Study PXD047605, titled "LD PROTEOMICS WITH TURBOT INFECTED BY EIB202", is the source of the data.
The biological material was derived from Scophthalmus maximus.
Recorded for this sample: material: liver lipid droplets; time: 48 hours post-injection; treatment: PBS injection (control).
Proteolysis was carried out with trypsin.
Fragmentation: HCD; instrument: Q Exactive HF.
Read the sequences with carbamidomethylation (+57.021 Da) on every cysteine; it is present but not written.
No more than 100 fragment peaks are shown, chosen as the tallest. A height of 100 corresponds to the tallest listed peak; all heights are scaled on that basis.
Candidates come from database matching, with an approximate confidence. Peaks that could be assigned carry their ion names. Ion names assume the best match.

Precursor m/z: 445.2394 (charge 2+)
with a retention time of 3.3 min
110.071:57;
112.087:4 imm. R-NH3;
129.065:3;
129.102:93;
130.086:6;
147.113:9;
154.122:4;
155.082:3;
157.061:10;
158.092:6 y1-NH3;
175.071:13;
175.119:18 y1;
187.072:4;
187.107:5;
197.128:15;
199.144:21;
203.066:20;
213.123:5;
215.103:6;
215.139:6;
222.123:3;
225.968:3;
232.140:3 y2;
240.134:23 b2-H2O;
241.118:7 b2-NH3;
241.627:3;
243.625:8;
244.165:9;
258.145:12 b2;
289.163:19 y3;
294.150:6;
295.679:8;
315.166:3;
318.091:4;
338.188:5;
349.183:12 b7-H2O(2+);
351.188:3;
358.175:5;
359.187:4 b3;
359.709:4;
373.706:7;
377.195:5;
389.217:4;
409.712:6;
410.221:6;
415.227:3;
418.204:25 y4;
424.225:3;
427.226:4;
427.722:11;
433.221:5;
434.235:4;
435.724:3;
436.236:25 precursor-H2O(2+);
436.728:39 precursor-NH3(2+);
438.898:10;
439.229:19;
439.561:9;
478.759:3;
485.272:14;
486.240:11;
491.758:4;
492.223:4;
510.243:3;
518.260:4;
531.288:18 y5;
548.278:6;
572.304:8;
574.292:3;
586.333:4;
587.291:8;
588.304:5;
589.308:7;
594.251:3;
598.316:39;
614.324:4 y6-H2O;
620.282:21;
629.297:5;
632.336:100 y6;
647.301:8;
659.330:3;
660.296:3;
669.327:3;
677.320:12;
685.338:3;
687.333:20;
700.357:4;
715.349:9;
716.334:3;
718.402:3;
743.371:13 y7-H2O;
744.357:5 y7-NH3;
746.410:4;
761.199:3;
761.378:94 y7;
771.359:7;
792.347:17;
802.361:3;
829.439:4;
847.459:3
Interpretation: KETIEGGR
Assignment confidence: 0.99
Mods: none | Elemental formula: C36H64N12O14 | Backbone bonds with an ion: 7 of 7 | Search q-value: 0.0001 | Neutral mass: 888.464 Da | Order taken from the database: none
Looks chimeric with: SDDSPGSPK (2+), giving 147.11: y1, 203.07: b2, 244.17: y2, 318.09: b3, 485.27: y5, 572.30: y6, 687.33: y7, 802.36: y8